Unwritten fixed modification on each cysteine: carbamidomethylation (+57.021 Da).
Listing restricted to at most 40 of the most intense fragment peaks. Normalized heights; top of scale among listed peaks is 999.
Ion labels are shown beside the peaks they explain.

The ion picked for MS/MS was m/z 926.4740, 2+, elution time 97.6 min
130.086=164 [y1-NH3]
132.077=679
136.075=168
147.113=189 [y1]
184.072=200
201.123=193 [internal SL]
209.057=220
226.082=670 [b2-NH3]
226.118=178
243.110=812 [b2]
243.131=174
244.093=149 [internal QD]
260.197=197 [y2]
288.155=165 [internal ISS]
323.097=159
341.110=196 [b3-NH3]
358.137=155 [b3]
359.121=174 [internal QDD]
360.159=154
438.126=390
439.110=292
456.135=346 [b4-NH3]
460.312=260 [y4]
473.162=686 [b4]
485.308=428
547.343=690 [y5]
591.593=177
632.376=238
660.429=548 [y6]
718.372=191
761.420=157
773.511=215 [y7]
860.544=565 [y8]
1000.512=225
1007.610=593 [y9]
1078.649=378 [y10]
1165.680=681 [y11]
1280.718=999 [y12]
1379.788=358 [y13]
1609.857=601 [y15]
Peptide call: NQDDVDSAFSLISSLLK [very high]
Modifications: none; Elemental formula: C80H130N20O30; Calculated mass: 1850.9262 Da; Intensity explained: 71%; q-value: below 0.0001; Neutral mass: 1850.933 Da; Order not shown by the fragments: N1-Q2, S14-L15

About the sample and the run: The peptides come from proteins digested with trypsin. Precursors were fragmented using HCD.